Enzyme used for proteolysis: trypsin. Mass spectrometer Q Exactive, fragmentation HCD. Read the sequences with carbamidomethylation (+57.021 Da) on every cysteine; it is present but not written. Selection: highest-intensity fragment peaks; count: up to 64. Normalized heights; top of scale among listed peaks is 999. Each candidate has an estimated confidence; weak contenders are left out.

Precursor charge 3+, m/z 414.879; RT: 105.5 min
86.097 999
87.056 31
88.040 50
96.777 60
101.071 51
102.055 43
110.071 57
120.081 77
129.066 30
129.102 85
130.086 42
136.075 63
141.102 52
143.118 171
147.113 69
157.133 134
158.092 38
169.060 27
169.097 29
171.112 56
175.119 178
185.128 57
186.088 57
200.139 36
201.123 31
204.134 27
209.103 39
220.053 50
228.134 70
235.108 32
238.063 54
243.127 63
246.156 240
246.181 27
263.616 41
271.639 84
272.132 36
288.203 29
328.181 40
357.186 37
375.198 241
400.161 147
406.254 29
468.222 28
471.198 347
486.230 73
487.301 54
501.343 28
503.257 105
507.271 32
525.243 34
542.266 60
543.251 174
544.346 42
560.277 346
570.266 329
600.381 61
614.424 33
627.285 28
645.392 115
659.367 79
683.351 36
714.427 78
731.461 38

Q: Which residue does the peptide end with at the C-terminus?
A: That is arginine (R).

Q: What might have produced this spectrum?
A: DFHAVIGQEAR
Certainty: secure

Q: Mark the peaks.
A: 86.10 immonium L/I; 471.20 b4; 560.28 y5; 570.27 b5; 375.20 y3; 246.16 y2; 175.12 y1; 543.25 y5-NH3; 143.12 internal AV-CO; 400.16 b3; 503.26 y4; 271.64 y5-H2O++; 120.08 immonium F; 486.23 y4-NH3; 243.13 y4-H2O++; 542.27 y5-H2O; 186.09 internal GQ; 110.07 immonium H; 171.11 internal AV; 101.07 immonium Q; 88.04 a1; 102.06 immonium E; 328.18 y6-H2O++; 209.10 internal HA; 158.09 y1-NH3; 357.19 y3-H2O; 683.35 b6; 272.13 y5-NH3++; 235.11 a2

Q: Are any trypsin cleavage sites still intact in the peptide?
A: None were missed.

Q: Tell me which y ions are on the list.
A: y1, y2, y3, y4 and y5.

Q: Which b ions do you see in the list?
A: b3, b4, b5 and b6.